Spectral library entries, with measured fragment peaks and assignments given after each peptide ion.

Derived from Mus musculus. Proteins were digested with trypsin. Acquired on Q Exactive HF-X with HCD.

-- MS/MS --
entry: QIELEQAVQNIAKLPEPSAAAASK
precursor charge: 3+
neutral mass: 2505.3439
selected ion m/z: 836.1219
| m/z | Relative | Ion |
| :--- | :--- | :--- |
| 173.129 | 3 |  |
| 175.119 | 3 |  |
| 195.113 | 4 |  |
| 196.145 | 6 |  |
| 197.129 | 23 |  |
| 199.109 | 2 |  |
| 200.139 | 7 | internal AK |
| 214.155 | 30 | a2 |
| 225.123 | 11 | b2-NH3 |
| 234.145 | 5 | y2 |
| 242.150 | 25 | b2 |
| 243.135 | 6 | internal IE |
| 313.187 | 10 |  |
| 315.203 | 6 |  |
| 352.211 | 6 |  |
| 353.181 | 11 | b3-H2O |
| 354.166 | 17 | b3-NH3 |
| 371.193 | 10 | b3 |
| 412.256 | 17 |  |
| 441.245 | 5 |  |
| 447.252 | 5 | y5 |
| 466.266 | 6 | b4-H2O |
| 467.252 | 8 | b4-NH3 |
| 509.309 | 54 |  |
| 554.334 | 8 |  |
| 555.330 | 4 |  |
| 595.307 | 4 | b5-H2O |
| 596.294 | 6 | b5-NH3 |
| 606.362 | 28 |  |
| 680.870 | 11 |  |
| 689.874 | 9 |  |
| 702.378 | 26 | y8 |
| 703.412 | 100 |  |
| 767.454 | 26 |  |
| 780.934 | 18 | b14-H2O^2 |
| 816.502 | 14 |  |
| 830.119 | 9 | precursor-H2O^3 |
| 883.498 | 9 | y18^2 |
| 928.473 | 69 | y10 |
| 947.523 | 8 | y19^2 |
| 1012.042 | 12 | y20^2 |
| 1016.618 | 8 |  |
| 1041.551 | 18 | y11 |
| 1068.587 | 8 | y21^2 |
| 1120.614 | 8 |  |
| 1133.115 | 12 | y22^2 |
| 1135.577 | 6 | b10-H2O |
| 1169.633 | 9 |  |
| 1240.689 | 12 | y13 |
| 1248.657 | 7 | b11-H2O |
| 1319.706 | 7 | b12-H2O |
| 1321.690 | 3 |  |
| 1337.741 | 4 |  |
| 1378.754 | 4 |  |
| 1379.737 | 3 |  |
| 1467.820 | 3 | y15 |
| 1492.823 | 2 |  |
| 1560.848 | 3 |  |
| 1563.867 | 2 |  |
| 1578.857 | 3 |  |
| 1579.865 | 3 |  |
| 1595.855 | 2 | y16 |
| 1805.034 | 3 |  |
| 1806.010 | 2 |  |
P(correct): 99%

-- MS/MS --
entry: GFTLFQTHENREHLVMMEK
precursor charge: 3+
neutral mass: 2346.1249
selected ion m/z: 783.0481
| m/z | Relative | Ion |
| :--- | :--- | :--- |
| 169.133 | 8 |  |
| 173.128 | 11 |  |
| 175.119 | 39 |  |
| 177.102 | 96 | a2 |
| 183.148 | 8 |  |
| 187.144 | 25 |  |
| 205.097 | 59 | b2 |
| 214.688 | 15 |  |
| 258.107 | 18 |  |
| 258.143 | 24 | y2-H2O |
| 276.154 | 14 | y2 |
| 288.134 | 62 | b3-H2O |
| 306.144 | 75 | b3 |
| 341.145 | 29 |  |
| 359.155 | 17 |  |
| 362.203 | 26 |  |
| 373.224 | 15 |  |
| 401.220 | 24 | b4-H2O |
| 407.195 | 25 | y3 |
| 419.225 | 9 | b4 |
| 440.218 | 6 |  |
| 468.242 | 6 |  |
| 485.281 | 20 |  |
| 538.235 | 37 | y4 |
| 555.245 | 8 |  |
| 556.238 | 9 |  |
| 575.317 | 25 |  |
| 595.804 | 9 |  |
| 637.306 | 21 | y5 |
| 638.777 | 13 |  |
| 643.977 | 13 |  |
| 644.315 | 20 |  |
| 681.332 | 18 | y16^3 |
| 689.369 | 13 |  |
| 715.357 | 80 |  |
| 777.382 | 56 | precursor-NH3^3 |
| 827.393 | 42 | y13^2 |
| 883.417 | 24 |  |
| 891.427 | 43 | y14^2 |
| 891.924 | 59 | y14^2 isotope |
| 922.501 | 52 |  |
| 923.483 | 36 |  |
| 964.959 | 100 | y15^2 |
| 996.997 | 37 |  |
| 1021.500 | 41 | y16^2 |
| 1072.019 | 38 | y17^2 |
| 1081.550 | 37 |  |
| 1101.000 | 7 | b18^2 |
| 1101.486 | 10 |  |
| 1103.505 | 8 |  |
| 1107.577 | 44 |  |
| 1109.547 | 8 |  |
| 1206.611 | 9 |  |
| 1222.563 | 8 |  |
| 1260.040 | 5 |  |
| 1292.580 | 8 |  |
| 1391.609 | 8 |  |
| 1392.586 | 7 |  |
| 1415.618 | 5 |  |
| 1429.697 | 12 |  |
| 1430.671 | 11 |  |
P(correct): 99%